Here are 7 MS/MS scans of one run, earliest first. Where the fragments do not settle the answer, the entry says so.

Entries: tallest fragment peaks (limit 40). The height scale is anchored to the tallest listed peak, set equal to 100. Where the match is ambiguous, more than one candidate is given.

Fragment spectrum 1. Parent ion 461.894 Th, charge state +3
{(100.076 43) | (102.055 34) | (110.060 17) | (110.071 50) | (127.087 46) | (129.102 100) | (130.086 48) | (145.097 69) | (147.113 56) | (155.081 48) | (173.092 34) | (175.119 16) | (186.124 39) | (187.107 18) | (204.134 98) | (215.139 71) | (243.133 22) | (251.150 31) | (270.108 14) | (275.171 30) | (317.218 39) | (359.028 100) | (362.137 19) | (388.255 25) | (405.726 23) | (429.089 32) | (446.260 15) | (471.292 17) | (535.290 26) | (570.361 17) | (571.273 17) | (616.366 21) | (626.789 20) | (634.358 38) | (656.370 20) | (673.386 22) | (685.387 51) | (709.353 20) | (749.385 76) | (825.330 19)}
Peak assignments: E immonium 102.06 | H immonium 110.07 | y1-H2O 129.10 | y1-NH3 130.09 | y1 147.11 | y2-H2O 186.12 | y2-NH3 187.11 | y2 204.13 | a2 215.14 | b2 243.13 | y3 317.22 | y4 446.26 | y10²⁺ 571.27 | y6 616.37 | y11-H2O²⁺ 626.79
Sequence: LENC[Carbamidomethyl]NHAVELGK, 99%
Source protein: Plastin-3 (PLS3, A0A671X3I5)

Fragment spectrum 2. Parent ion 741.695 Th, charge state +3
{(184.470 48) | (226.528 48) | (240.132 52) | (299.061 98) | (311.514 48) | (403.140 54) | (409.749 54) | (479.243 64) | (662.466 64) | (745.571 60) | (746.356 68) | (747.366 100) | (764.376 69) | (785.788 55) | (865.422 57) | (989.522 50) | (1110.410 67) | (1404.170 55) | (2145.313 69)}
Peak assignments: y5 479.24 | b7 746.36 | y8-NH3 747.37 | y8 764.38 | y9 865.42
Sequence: YVAAHGFPNTSGGVTGLDSSTGK, 60%

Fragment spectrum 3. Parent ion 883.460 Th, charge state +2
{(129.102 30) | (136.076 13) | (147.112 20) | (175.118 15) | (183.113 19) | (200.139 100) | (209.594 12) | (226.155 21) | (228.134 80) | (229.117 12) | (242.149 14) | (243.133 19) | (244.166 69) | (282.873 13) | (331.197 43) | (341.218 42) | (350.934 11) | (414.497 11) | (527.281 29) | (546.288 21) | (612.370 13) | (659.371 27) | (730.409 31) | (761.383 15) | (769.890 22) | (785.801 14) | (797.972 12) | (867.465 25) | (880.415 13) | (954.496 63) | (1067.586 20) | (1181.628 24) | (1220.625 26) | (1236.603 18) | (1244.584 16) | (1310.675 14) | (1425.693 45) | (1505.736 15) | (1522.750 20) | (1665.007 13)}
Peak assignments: y1-H2O 129.10 | y1 147.11 | a2 200.14 | y2-H2O 226.16 | b2 228.13 | int LD 229.12 | y2 244.17 | y3 331.20 | b3 341.22 | y5 546.29 | y6 659.37 | y7 730.41 | y14-NH3²⁺ 761.38 | y14²⁺ 769.89 | y8 867.47 | y9 954.50 | y10 1067.59 | y11 1181.63 | b11 1220.63 | y12 1310.68 | y13 1425.69 | b14-NH3 1505.74 | b14 1522.75
Sequence: NLLDENLSHALSQSPK, 99%
Source protein: Desmoplakin b (LOC115591463, A0A671W225)

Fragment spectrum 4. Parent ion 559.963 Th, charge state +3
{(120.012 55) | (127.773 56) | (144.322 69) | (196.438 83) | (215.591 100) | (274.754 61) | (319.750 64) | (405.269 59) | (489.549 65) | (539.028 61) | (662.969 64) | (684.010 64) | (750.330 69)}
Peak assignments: b6 750.33
Sequence: NLC[Carbamidomethyl]AQYLRQAEALK, 60%

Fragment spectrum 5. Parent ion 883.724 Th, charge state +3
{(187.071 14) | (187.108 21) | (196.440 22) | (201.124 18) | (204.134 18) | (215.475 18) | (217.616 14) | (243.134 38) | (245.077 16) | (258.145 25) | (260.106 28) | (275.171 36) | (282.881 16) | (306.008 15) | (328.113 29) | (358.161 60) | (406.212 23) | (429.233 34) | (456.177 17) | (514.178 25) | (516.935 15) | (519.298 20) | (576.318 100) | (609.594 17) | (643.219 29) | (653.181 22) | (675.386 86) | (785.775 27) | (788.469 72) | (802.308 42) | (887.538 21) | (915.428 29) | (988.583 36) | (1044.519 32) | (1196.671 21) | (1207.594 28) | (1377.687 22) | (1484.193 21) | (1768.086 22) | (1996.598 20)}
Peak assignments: int GE 187.07 | int TV 201.12 | b2 243.13 | int ED 245.08 | y2-NH3 258.15 | int MQ 260.11 | y2 275.17 | int DDP 328.11 | b3 358.16 | y3 406.21 | int PDDGE 514.18 | y4 519.30 | y5 576.32 | int PDDGEE 643.22 | y6 675.39 | y7 788.47 | b7 802.31 | y8 887.54 | y17-H2O²⁺ 915.43 | y9 988.58
Sequence: LEDVDDDPDDGEEGC[Carbamidomethyl]TVIVGLMQK, 90%
Source protein: Calpain-2 catalytic subunit (LOC115597147, A0A671YMV5)

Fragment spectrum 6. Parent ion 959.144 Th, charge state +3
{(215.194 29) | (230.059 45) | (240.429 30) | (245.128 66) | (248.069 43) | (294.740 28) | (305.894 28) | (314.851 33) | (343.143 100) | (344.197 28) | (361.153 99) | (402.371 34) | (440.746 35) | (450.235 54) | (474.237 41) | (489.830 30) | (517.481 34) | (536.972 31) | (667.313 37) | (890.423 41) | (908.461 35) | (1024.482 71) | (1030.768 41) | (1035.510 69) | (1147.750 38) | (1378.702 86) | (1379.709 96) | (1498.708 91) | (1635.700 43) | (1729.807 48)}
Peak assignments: b2-H2O 230.06 | int PF 245.13 | b2 248.07 | b3-H2O 343.14 | int PFV 344.20 | b3 361.15 | y4 450.24 | b4 474.24 | y8-NH3 890.42 | b8 908.46 | y9 1035.51 | y12 1378.70 | y12 isotope 1379.71
Sequence: C[Carbamidomethyl]SILPLSHNQEFAPFVQQLSEAMTK, 90%
Source protein: Glycine--tRNA ligase (GARS1, A0A671WH87)

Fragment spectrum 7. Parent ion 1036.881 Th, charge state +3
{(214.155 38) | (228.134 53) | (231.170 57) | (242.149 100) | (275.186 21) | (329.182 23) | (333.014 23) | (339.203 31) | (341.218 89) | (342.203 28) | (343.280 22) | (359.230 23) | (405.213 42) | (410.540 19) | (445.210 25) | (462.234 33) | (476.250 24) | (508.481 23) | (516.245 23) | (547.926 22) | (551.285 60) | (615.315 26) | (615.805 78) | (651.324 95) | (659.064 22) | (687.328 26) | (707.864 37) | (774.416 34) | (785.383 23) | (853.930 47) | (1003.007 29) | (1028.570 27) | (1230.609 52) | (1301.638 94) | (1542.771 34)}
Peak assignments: y2 231.17 | int TVQ 329.18 | y3-H2O 341.22 | y3-NH3 342.20 | y3 359.23 | int LQY 405.21 | int YLQG 462.23 | int ALQY 476.25 | int PSMLS 516.25 | b6 615.32 | b8-H2O 785.38 | b12 1230.61 | b13 1301.64 | b15 1542.77
Sequence: VPSMLSTSLNAEALQYLQGYLQAATVQLV, 60%

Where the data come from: Taxonomy: Sparus aurata. Sample details: material: skin mucus; treatment: hypoxia. The protein sample was treated with trypsin for digestion. The measurements were made on Q Exactive.